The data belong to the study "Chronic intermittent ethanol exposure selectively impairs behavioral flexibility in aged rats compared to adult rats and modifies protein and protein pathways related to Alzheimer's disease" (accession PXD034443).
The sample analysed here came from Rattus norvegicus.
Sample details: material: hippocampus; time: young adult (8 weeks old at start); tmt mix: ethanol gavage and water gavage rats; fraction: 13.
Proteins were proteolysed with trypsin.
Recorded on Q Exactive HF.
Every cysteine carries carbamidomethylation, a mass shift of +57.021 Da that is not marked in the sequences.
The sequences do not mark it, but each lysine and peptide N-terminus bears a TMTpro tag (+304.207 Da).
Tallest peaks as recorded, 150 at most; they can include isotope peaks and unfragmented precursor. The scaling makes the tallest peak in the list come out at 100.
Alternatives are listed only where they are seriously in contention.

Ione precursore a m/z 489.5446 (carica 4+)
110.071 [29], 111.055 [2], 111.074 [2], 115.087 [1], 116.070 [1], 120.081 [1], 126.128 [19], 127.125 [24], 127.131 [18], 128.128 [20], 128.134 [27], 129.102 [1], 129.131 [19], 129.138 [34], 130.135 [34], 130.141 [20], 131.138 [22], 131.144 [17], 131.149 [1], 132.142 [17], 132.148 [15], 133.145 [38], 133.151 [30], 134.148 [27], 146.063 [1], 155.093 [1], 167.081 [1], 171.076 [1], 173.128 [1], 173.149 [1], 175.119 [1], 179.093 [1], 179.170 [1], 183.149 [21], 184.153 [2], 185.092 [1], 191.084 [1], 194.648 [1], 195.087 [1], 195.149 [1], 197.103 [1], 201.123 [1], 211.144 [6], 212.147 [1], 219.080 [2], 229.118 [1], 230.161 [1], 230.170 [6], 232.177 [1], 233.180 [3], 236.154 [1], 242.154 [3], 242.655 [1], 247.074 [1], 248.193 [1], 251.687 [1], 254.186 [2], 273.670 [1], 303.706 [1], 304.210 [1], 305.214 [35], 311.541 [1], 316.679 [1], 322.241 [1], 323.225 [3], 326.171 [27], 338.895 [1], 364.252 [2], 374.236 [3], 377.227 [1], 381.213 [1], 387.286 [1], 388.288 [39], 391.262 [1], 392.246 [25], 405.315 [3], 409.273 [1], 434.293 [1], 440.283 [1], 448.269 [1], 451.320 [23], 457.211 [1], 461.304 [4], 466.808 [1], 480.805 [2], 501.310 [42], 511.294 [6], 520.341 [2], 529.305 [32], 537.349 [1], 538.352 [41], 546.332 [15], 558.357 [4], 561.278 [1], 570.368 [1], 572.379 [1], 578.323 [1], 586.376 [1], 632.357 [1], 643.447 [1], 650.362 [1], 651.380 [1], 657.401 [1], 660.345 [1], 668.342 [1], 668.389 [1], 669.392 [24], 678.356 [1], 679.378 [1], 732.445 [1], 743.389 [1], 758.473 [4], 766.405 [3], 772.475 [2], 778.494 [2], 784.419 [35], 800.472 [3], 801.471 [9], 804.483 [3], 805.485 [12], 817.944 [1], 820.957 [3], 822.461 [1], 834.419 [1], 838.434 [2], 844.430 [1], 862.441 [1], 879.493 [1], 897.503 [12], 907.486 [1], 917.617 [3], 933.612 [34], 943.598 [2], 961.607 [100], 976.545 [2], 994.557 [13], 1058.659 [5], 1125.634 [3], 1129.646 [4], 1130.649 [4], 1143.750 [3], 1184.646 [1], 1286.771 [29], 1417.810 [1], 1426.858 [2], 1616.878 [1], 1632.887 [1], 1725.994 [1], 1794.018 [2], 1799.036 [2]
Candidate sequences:
- SHKPLDMSK [99%]
Modifications: only the fixed ones
Mass error: +0.1 ppm
Intensity explained: 83%
Cleavages seen: 8 of 8
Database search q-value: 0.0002
Measured neutral mass: 1954.149 Da
Peak labels:
110.071 → immonium H
111.074 → immonium H iso1
126.128 → reporter ion
127.125 → reporter ion
127.131 → reporter ion
128.128 → reporter ion
128.134 → reporter ion
129.131 → reporter ion
129.138 → reporter ion
130.135 → reporter ion
130.141 → reporter ion
131.138 → reporter ion
131.144 → reporter ion
131.149 → reporter ion
132.142 → reporter ion
132.148 → reporter ion
133.145 → reporter ion
133.151 → reporter ion
134.148 → reporter ion
183.149 → int. PL-CO
184.153 → int. PL-CO iso1
191.084 → int. MS-CO
201.123 → int. LD-CO
211.144 → int. PL
212.147 → int. PL iso1
219.080 → int. MS
229.118 → int. LD
247.074 → int. DM
305.214 → tag ion
326.171 → int. PLD
364.252 → a1
392.246 → b1
434.293 → y1-NH3
451.320 → y1
457.211 → int. PLDM
501.310 → a2
511.294 → b2-H2O
520.341 → y2-H2O
529.305 → b2
538.352 → y2
570.368 → int. HK
586.376 → b5(2+)
643.447 → int. KPL
651.380 → y3-H2O
669.392 → y3
758.473 → int. KPLD
766.405 → y4-H2O
784.419 → y4
879.493 → y5-H2O
897.503 → y5
933.612 → a3
943.598 → b3-H2O
961.607 → b3
976.545 → y6-H2O
994.557 → y6
1058.659 → b4
1286.771 → b6
1417.810 → b7
1426.858 → y7